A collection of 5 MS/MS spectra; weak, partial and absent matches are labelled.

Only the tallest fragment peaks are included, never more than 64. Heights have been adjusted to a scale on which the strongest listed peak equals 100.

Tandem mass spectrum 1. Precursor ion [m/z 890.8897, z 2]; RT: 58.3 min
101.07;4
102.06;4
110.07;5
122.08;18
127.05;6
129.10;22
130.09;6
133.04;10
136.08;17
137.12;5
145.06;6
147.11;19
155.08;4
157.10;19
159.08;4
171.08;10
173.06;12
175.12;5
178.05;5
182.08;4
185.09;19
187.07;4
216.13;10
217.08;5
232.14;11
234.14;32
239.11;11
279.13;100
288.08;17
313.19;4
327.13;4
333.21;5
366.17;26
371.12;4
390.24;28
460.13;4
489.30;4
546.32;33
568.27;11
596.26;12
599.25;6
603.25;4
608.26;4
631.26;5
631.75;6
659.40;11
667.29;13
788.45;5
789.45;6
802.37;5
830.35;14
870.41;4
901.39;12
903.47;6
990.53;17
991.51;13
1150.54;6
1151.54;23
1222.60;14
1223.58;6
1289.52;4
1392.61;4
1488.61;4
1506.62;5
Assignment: GDN[Deamidated]GDTAC[Carbamidomethyl]SNEIGVGVSK
Probability: 50%
Also possible: GDNGDTAC[Carbamidomethyl]SN[Deamidated]EIGVGVSK 45%
Observed mass: 1779.765 Da
Annotated peaks for the leading candidate:
546.32,y6
234.14,y2
390.24,y4
129.10,y1-18
147.11,y1
288.08,b3
173.06,b2
659.40,y7
216.13,y2-18
133.04,imm. C(cam)
130.09,y1-17
145.06,a2
788.45,y8
333.21,y3
313.19,GVGV internal
460.13,b5
102.06,imm. E
489.30,y5

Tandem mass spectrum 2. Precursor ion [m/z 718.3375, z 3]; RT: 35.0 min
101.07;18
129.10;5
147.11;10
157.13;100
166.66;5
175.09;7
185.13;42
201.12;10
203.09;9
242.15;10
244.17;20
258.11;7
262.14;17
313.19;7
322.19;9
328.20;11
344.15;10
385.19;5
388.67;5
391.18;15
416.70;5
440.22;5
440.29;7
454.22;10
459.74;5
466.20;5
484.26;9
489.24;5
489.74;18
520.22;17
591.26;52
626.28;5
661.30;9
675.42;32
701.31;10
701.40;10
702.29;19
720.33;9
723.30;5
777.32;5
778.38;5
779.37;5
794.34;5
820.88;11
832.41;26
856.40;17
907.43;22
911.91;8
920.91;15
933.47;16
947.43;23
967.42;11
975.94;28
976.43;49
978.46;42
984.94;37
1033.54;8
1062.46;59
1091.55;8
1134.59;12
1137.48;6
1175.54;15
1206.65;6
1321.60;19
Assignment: ALQEAHQ[Deamidated]QALDDLQAEEDK
Probability: 65%
Also possible: ALQEAHQQ[Deamidated]ALDDLQAEEDK 30%
Observed mass: 2151.991 Da
Annotated peaks for the leading candidate:
157.13,a2
1062.46,y9
591.26,y5
976.43,y17-17^2
978.46,b9
185.13,b2
984.94,y17^2
975.94,y17-18^2
832.41,y7
947.43,y8
907.43,b8
702.29,y6-17
1321.60,b12
101.07,imm. Q
489.74,b9^2
262.14,y2
856.40,y15^2
520.22,y4
920.91,y16^2
1175.54,y10
391.18,y3
820.88,y14^2
701.31,y6-18
344.15,LDD internal
147.11,y1
242.15,LQ internal
454.22,b8^2
661.30,b12^2
1091.55,b10
911.91,y16-18^2
313.19,b3
258.11,QE internal
779.37,b7
129.10,y1-18
466.20,QEAH internal
416.70,y7^2

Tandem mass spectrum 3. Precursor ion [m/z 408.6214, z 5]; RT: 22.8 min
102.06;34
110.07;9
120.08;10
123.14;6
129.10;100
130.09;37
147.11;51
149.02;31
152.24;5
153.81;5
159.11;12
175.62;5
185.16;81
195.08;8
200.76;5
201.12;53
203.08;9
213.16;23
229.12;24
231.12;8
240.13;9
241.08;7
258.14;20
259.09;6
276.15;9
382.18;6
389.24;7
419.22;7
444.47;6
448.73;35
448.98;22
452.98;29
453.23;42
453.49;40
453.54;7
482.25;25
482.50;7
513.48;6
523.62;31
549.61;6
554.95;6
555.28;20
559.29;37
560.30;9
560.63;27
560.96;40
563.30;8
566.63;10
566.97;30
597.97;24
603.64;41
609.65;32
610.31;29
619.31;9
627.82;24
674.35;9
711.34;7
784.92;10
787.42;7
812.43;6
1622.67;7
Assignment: LVEESVKHSDKLNGNLEK
Probability: 99%
PTMs: none; Share of listed intensity explained: 48%; Observed mass: 2038.071 Da
Annotated peaks:
129.10,y1-18
185.16,a2
147.11,y1
453.23,b4-18
559.29,y10^2
130.09,y1-17
102.06,imm. E
609.65,y16^3
523.62,y14^3
627.82,y11^2
213.16,b2
258.14,y2-18
566.63,y15^3
784.92,y14^2
560.30,y5
276.15,y2
674.35,y6
110.07,imm. H
619.31,y11-17^2
787.42,y7
389.24,y3

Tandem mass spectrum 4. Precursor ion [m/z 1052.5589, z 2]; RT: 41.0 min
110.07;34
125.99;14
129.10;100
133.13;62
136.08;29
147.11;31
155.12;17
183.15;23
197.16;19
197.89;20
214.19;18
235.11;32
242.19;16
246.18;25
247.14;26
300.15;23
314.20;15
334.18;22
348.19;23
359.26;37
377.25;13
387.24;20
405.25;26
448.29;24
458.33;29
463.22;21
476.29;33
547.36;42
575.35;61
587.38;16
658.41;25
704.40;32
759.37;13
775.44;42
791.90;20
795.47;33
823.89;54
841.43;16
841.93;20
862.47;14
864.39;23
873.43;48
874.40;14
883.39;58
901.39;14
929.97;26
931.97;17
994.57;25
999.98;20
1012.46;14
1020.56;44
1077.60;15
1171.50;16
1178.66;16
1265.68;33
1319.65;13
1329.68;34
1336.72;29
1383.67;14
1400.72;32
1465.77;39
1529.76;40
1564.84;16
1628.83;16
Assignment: KIYAVEASTM[Oxidation]AQHAEVLVK
Probability: 99%
PTMs: oxidation on M10; Share of listed intensity explained: 76%; Observed mass: 2103.103 Da
Annotated peaks:
129.10,y1-18
575.35,b5
823.89,b15^2
873.43,b16^2
1020.56,parent-64^2
547.36,a5
775.44,b7
1529.76,y14
1465.77,y14-64
359.26,y3
1329.68,y12
110.07,imm. H
476.29,b4
1265.68,y12-64
795.47,y7
235.11,YA internal
1400.72,y13
704.40,b6
147.11,y1
136.08,imm. Y
1336.72,y13-64
458.33,y4
929.97,b17^2
405.25,b3
658.41,y6
246.18,y2
994.57,y9
448.29,a4
300.15,AVE internal
348.19,IYA internal
334.18,YAV internal
463.22,YAVE internal
841.93,y16-17^2
387.24,b3-18
214.19,a2
931.97,y17^2
841.43,y16-18^2
242.19,b2
587.38,y5
1628.83,y15
1564.84,y15-64
1077.60,y10-64
862.47,b8
759.37,b14^2
377.25,a3

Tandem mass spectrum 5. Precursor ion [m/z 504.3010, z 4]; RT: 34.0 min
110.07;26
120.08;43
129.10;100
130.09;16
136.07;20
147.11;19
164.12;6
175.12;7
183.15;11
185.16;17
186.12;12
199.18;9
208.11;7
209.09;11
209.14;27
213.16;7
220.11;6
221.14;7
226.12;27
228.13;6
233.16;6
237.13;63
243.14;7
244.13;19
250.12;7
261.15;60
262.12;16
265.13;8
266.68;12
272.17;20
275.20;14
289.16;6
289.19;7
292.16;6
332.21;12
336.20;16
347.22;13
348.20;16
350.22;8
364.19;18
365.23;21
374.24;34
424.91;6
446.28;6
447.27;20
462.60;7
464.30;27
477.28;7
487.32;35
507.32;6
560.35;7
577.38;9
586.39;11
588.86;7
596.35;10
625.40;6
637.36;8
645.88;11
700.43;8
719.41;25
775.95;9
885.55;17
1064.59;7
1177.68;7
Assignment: KVHVIFNYKGKNVLINK
Probability: 99%
PTMs: none; Share of listed intensity explained: 78%; Observed mass: 2013.175 Da
Annotated peaks:
129.10,y1-18
237.13,VH internal
261.15,y2
120.08,imm. F
487.32,y4
374.24,y3
464.30,b4
209.14,VH-28 internal
110.07,imm. H
719.41,y12^2
365.23,b3
447.27,b4-17
136.07,imm. Y
147.11,y1
244.13,y2-17
185.16,VI-28 internal
885.55,y8
348.20,b3-17
336.20,VHV internal
262.12,FN internal
130.09,y1-17
347.22,b3-18
186.12,KG internal
586.39,y5
645.88,y11^2
596.35,y15^3
577.38,b5
775.95,y13^2
700.43,y6
350.22,HVI internal
637.36,y11-17^2
213.16,VI internal
477.28,YKGK internal
560.35,b5-17
243.14,y2-18
588.86,y10^2
289.19,b5^2
292.16,YK internal
446.28,b4-18
507.32,y9^2
228.13,IN internal

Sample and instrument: Biological source: Homo sapiens. Digestion enzyme: trypsin. Precursor fragmentation: HCD.